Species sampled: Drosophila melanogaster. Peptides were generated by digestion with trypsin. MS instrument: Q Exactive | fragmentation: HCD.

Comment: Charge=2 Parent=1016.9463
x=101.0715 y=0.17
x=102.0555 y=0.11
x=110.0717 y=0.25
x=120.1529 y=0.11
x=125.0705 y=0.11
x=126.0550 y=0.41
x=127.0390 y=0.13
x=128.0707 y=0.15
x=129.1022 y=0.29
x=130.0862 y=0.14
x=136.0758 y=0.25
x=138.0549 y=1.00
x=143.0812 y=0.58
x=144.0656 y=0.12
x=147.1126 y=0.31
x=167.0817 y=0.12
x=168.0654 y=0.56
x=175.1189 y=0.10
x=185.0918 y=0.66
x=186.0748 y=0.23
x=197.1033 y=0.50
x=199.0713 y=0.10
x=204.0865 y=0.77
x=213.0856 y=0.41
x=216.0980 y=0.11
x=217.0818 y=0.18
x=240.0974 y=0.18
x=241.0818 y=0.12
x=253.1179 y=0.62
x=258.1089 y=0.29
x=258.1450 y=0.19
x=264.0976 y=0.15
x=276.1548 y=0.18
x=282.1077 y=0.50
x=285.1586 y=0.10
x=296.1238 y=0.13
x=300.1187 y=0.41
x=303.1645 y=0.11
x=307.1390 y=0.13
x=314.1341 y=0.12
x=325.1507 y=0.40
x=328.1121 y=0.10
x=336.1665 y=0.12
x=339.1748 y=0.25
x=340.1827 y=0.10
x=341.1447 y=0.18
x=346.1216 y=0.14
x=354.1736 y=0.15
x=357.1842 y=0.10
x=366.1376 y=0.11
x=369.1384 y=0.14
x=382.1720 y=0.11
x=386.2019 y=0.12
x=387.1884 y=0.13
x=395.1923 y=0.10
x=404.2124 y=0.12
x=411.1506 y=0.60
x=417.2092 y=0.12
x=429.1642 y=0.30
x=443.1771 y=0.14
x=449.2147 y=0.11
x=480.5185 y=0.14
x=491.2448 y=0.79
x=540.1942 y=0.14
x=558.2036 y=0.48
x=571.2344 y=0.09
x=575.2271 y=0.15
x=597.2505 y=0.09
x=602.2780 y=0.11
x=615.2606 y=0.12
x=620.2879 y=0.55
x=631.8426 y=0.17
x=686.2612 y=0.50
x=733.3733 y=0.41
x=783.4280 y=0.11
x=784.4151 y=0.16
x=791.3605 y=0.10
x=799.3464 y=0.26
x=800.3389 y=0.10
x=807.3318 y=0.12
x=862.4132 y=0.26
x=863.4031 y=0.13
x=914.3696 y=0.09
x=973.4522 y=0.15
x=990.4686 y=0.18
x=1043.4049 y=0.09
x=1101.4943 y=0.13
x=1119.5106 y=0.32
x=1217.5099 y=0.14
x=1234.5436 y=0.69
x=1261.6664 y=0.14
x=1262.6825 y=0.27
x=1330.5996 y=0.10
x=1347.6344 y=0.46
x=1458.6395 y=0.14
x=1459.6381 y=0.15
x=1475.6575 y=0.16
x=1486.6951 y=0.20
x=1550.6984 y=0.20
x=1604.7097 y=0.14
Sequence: DPSEEQLDEQELESQEK - 0.99
Mods: none | Chemical formula: C82H129N21O39 | Calculated mass: 2031.8757 Da | Precursor error: +1.2 ppm | Precursor neutral mass: 2031.878 Da | Stretches of unproven order: D1-P2
Peak annotations: 147.1126 (y(1)) | 276.1548 (y(2)) | 404.2124 (y(3)) | 491.2448 (y(4)) | 620.2879 (y(5)) | 733.3733 (y(6)) | 862.4132 (y(7)) | 990.4686 (y(8)) | 1119.5106 (y(9)) | 1234.5436 (y(10)) | 1347.6344 (y(11)) | 1604.7097 (y(13)) | 213.0856 (b(2)) | 300.1187 (b(3)) | 429.1642 (b(4)) | 558.2036 (b(5)) | 686.2612 (b(6)) | 799.3464 (b(7)) | 914.3696 (b(8)) | 1043.4049 (b(9)) | 129.1022 (y(1)-H2O) | 130.0862 (y(1)-NH3) | 258.1450 (y(2)-H2O) | 386.2019 (y(3)-H2O) | 387.1884 (y(3)-NH3) | 602.2780 (y(5)-H2O) | 973.4522 (y(8)-NH3) | 1101.4943 (y(9)-H2O) | 1217.5099 (y(10)-NH3) | 1330.5996 (y(11)-NH3) | 1458.6395 (y(12)-NH3) | 282.1077 (b(3)-H2O) | 411.1506 (b(4)-H2O) | 540.1942 (b(5)-H2O) | 185.0918 (a(2)) | 199.0713 (internal SE-H2O) | 216.0980 (internal SQ) | 217.0818 (internal SE) | 240.0974 (internal EQ-H2O) | 258.1089 (internal EQ) | 296.1238 (internal PSE-H2O) | 314.1341 (internal PSE) | 328.1121 (internal SEE-H2O) | 346.1216 (internal SEE) | 443.1771 (internal PSEE) | 571.2344 (internal PSEEQ) | 101.0715 (imm(Q)) | 102.0555 (imm(E)) | 1459.6381 (y(12)-NH3 M+1)